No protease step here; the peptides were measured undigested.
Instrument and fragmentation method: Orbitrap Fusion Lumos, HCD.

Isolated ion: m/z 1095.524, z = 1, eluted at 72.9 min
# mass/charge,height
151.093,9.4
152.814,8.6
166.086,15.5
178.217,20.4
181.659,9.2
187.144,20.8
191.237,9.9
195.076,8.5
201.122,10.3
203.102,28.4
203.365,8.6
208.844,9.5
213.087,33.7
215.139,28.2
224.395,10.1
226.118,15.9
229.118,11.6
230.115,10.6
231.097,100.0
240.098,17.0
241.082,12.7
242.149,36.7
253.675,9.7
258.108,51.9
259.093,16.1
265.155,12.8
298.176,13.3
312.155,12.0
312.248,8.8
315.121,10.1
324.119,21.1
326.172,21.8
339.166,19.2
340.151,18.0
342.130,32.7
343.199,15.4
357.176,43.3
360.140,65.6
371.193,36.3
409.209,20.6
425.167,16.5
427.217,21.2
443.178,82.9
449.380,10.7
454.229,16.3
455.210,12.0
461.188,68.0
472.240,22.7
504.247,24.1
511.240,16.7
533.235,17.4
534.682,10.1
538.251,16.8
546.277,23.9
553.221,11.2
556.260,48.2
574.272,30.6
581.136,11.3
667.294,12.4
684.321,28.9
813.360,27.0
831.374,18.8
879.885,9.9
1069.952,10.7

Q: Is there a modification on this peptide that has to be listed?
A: Nope.

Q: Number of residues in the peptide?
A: 9 residues.

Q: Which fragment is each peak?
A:
y1: 166.086
a2: 203.102
b2: 231.097
y2: 265.155
internal QEV-H2O: 339.166
internal TLQ: 343.199
internal QEV: 357.176
b3: 360.140
internal LQE: 371.193
b4-H2O: 443.178
b4: 461.188
internal ETLQ: 472.240
y4-H2O: 504.247
a5: 546.277
b5-H2O: 556.260
b5: 574.272
b6-H2O: 684.321
b7-H2O: 813.360
b7: 831.374

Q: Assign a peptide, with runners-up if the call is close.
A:
1) TEETLQEVF (very strong, 99%)

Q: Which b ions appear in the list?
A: b2, b3, b4, b5 and b7.

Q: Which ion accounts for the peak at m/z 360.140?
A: The ion b3 accounts for m/z 360.140: the first 3 residues (TEE), charge 1+.